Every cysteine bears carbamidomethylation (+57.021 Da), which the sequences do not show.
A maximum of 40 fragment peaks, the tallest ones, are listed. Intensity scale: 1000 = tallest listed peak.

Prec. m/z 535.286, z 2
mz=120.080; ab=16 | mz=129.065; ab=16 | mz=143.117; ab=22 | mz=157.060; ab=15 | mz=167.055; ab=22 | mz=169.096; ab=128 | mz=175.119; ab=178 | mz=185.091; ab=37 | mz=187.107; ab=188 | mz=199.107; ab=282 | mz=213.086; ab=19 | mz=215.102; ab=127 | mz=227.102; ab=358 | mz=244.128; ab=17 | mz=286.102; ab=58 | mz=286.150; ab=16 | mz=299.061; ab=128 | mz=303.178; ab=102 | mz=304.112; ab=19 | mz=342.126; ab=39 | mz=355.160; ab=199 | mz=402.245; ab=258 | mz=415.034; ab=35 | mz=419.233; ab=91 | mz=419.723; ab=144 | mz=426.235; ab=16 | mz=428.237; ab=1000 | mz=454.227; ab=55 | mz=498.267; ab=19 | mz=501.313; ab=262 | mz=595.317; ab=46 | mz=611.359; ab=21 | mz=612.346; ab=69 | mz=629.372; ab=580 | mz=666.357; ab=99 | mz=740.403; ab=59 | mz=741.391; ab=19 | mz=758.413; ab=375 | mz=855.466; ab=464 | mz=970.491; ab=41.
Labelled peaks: y1 (175.119) | y2 (303.178) | y3 (402.245) | y4 (501.313) | y5 (629.372) | y6 (758.413) | y7 (855.466) | y7++ (428.237) | y8 (970.491) | b2 (215.102) | y2-NH3 (286.150) | y5-NH3 (612.346) | y6-H2O (740.403) | y6-NH3 (741.391) | y7-H2O++ (419.233) | y7-NH3++ (419.723) | a2 (187.107) | internal DP-CO (185.091) | internal PE-CO (199.107) | internal DP (213.086) | internal PE (227.102) | internal DPE (342.126) | internal PEQ (355.160) | internal PEQV (454.227)
First choice: VDPEQVVQR
Certainty: 99%
Chemical formula: C45H76N14O16; Calculated mass: 1068.5564 Da; Matched intensity: 88%; Order taken from the database: none

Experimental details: The sample was sourced from Homo sapiens. Sample details: material: urine; clinical group: healthy; extract: protein fraction (ultrafiltration retentate, digested); fraction: fraction 3-5; method: LC-MS/MS, Q Exactive. MS/MS fragmentation: HCD.